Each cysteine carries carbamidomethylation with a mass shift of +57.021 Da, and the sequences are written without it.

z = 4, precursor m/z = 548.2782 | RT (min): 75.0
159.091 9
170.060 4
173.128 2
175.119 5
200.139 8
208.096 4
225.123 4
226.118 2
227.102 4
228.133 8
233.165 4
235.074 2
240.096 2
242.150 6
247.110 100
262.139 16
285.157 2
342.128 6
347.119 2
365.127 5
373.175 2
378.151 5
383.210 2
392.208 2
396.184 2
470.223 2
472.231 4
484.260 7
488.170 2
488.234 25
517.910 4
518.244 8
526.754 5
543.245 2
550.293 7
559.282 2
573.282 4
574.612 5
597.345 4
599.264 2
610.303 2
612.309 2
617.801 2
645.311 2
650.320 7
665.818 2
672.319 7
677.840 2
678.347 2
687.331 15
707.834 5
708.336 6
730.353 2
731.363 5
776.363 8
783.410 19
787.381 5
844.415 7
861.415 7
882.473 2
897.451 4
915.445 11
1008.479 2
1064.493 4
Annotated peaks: 262.139 -> y(2) | 488.234 -> y(4) | 730.353 -> y(6) | 844.415 -> y(7) | 915.445 -> y(8) | 526.754 -> y(9)(2+) | 672.319 -> y(12)(2+) | 707.834 -> y(13)(2+) | 472.231 -> y(13)(3+) | 776.363 -> y(14)(2+) | 517.910 -> y(14)(3+) | 861.415 -> y(16)(2+) | 574.612 -> y(16)(3+) | 612.309 -> y(17)(3+) | 650.320 -> y(18)(3+) | 242.150 -> b(2) | 373.175 -> y(3)-H2O | 470.223 -> y(4)-H2O | 599.264 -> y(5)-H2O | 518.244 -> y(9)-NH3(2+) | 225.123 -> b(2)-NH3 | 285.157 -> NLG internal | 342.128 -> PED internal | 708.336 -> y(13)(2+)+i
Match: LQNLGIHAGAYHANLEPEDK
ID confidence: high, 99%
Molecular formula: C96H148N28O31 | Calculated mass: 2189.0865 Da | Matched intensity: 36% | Bond coverage: 12 of 19
Further peaks fit a co-eluting peptide: WCDEATVGEITHAR/3 at m/z 548.92, with 175.119 -> y(1) | 347.119 -> b(2) | 484.260 -> y(4) | 597.345 -> y(5) | 783.410 -> y(7) | 882.473 -> y(8)

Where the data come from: This sample is of Homo sapiens origin. Sample details: strain: K562; treatment: none (nuclear proteome); extract: nuclear extract, FASP digest; method: label-free, SAX fractionation; fraction: SAX pH 6. Acquired with HCD fragmentation.